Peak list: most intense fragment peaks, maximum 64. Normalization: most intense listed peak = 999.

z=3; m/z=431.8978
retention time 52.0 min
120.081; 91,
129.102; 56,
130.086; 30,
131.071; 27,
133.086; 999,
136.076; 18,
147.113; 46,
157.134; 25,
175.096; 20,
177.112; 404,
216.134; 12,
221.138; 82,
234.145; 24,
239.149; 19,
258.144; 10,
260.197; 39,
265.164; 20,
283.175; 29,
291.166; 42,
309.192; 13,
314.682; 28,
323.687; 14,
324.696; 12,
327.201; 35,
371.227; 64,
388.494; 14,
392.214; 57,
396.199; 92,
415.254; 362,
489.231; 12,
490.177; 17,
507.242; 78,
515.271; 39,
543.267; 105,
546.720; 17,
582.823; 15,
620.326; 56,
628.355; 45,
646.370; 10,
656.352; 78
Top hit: EGARFIIDTGSK
Reliability: high
Not ruled out: none
Mods: none; Theoretical neutral mass: 1292.6725 Da; Mass error: -0.7 ppm; Share of listed intensity explained: 25%; Cleavages seen: 7 of 11; Source protein: Cyclin-K (LOC113500279, A0A7E5W9C4); Protein positions: 32-43; Order not fixed by the main ion series: G2-I6
Explained peaks:
120.081; 91 immonium F,
129.102; 56 y1-H2O,
130.086; 30 y1-NH3,
131.071; 27 unknown,
133.086; 999 unknown,
136.076; 18 unknown,
147.113; 46 y1,
157.134; 25 unknown,
175.096; 20 unknown,
177.112; 404 unknown,
216.134; 12 y2-H2O,
221.138; 82 unknown,
234.145; 24 y2,
239.149; 19 unknown,
258.144; 10 unknown,
260.197; 39 unknown,
265.164; 20 unknown,
283.175; 29 unknown,
291.166; 42 y3,
309.192; 13 unknown,
314.682; 28 unknown,
323.687; 14 unknown,
324.696; 12 unknown,
327.201; 35 unknown,
371.227; 64 unknown,
388.494; 14 unknown,
392.214; 57 y4,
396.199; 92 b4-H2O,
415.254; 362 unknown,
489.231; 12 y5-H2O,
490.177; 17 unknown,
507.242; 78 y5,
515.271; 39 unknown,
543.267; 105 b5-H2O,
546.720; 17 unknown,
582.823; 15 y11²⁺,
620.326; 56 y6,
628.355; 45 unknown,
646.370; 10 unknown,
656.352; 78 b6-H2O

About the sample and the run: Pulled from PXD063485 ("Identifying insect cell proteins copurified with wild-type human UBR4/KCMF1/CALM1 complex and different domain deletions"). The sample originates from Trichoplusia ni. Experimental condition: strain: High Five cells; material: purified recombinant human UBR4/KCMF1/CALM1 complex with copurified insect proteins; extract: HisTrap affinity and size-exclusion purification. Proteins were subjected to digestion with trypsin. These are HCD spectra acquired on Orbitrap Exploris 480.